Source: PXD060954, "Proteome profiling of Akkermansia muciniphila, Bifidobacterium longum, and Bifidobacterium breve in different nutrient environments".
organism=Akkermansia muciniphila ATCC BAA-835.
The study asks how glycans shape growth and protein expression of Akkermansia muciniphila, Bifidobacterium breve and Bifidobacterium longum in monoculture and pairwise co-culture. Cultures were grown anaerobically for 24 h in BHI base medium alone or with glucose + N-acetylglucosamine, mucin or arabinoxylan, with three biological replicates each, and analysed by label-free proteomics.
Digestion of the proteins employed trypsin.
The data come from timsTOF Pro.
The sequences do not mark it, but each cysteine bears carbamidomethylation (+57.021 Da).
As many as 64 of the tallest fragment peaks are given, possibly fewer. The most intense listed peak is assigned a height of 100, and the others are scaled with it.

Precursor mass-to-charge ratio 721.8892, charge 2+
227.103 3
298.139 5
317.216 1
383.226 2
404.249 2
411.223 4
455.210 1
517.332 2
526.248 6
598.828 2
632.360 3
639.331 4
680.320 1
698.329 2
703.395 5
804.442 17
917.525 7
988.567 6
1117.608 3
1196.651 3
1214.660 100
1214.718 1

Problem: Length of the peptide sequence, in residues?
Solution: The peptide has 14 residues.

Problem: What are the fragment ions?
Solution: y(3) +GLK (317.22); y(4) +S (404.25); y(5) +I (517.33); y(6) +D (632.36); y(7) +A (703.40); y(8) +T (804.44); y(9) +I (917.53); y(10) +A (988.57); y(11) +E (1117.61); y(12) +P (1214.66); b(4) (455.21); b(5) +A (526.25); b(6) +I (639.33); y(12)-H2O (1196.65); y(12)-H2O++ (598.83); internal-PE (227.10); internal-PEA (298.14); internal-LPEA (411.22)

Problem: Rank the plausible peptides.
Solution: {"DLPEAITADISGLK": "near certain"}

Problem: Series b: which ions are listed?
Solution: b4, b5 and b6.

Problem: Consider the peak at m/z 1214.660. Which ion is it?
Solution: The ion y(12) accounts for m/z 1214.660: the last 12 residues (PEAITADISGLK), charge 1+.

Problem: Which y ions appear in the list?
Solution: y3, y4, y5, y6, y7, y8, y9, y10, y11 and y12.

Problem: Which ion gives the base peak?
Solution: You are looking at y(12) at m/z 1214.660, which corresponds to the last 12 residues (PEAITADISGLK), charge 1+.